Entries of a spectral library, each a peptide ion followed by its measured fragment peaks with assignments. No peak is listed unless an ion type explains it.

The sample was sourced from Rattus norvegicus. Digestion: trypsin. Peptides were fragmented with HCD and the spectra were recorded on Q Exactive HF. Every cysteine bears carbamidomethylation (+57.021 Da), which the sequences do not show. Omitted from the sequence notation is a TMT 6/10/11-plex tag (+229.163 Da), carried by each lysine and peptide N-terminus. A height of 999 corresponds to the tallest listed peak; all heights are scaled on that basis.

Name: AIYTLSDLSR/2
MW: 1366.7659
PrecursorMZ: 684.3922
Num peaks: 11
136.0760 320 immonium Y
175.1193 565 y1
230.1706 999 whole tag
273.2126 114 a1
301.2089 254 b1
375.2339 292 y3
414.2925 117 b2
675.3837 182 precursor-H2O^2+
678.3955 154 b4
954.4861 107 y8
993.5544 252 b7
Chance of being right: 0.95

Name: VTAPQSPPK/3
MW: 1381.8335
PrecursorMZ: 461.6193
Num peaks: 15
101.0717 103 immonium Q
230.1708 835 whole tag
237.1688 112 y2^2+
285.6946 340 y3^2+
329.2390 96 b1
376.2762 886 y1
430.2892 142 b2
473.3300 998 y2
501.3252 999 b3
570.3823 313 y3
657.4143 199 y4
726.4374 162 b5
785.4724 71 y5
795.4531 80 b6-H2O
813.4723 99 b6
Chance of being right: 0.99

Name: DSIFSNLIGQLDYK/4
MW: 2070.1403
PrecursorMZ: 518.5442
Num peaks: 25
101.0715 142 immonium Q
120.0812 971 immonium F
136.0760 513 immonium Y
186.0875 190 GQ internal
200.1397 63 NL-CO internal
202.0831 200 SN internal
228.1348 57 NL internal
229.1187 66 LD internal
230.1704 192 whole tag
270.1741 57 y2^2+
299.1712 127 IGQ internal
315.1674 135 SNL internal
376.2766 999 y1
404.2324 57 a2
414.2017 67 GQLD internal
432.2307 378 b2
539.3409 870 y2
545.3148 803 b3
636.3568 74 y3-H2O
654.3675 495 y3
692.3828 358 b4
767.4524 193 y4
893.4588 390 b6
952.5262 147 y6
1006.5435 151 b7
Chance of being right: 0.99

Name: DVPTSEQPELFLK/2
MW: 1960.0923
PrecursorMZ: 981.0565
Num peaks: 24
230.1707 384 whole tag
345.1977 677 b1
376.2762 458 y1
416.2720 353 a2
444.2666 999 b2
489.3607 233 y2
543.2420 59 PTSEQ internal
636.4296 214 y3
642.3732 93 b4
749.5130 156 y4
759.4244 98 y11^2+
858.4434 249 b6
958.5038 72 a7
975.6165 551 y6
986.5012 393 b7
1086.6517 60 y7-NH3
1103.6686 109 y7
1212.5894 91 b9
1319.7473 69 y9
1325.6781 93 b10
1472.7501 82 b11
1517.8474 584 y11
1585.8271 80 b12
1616.9089 82 y12
Chance of being right: 0.99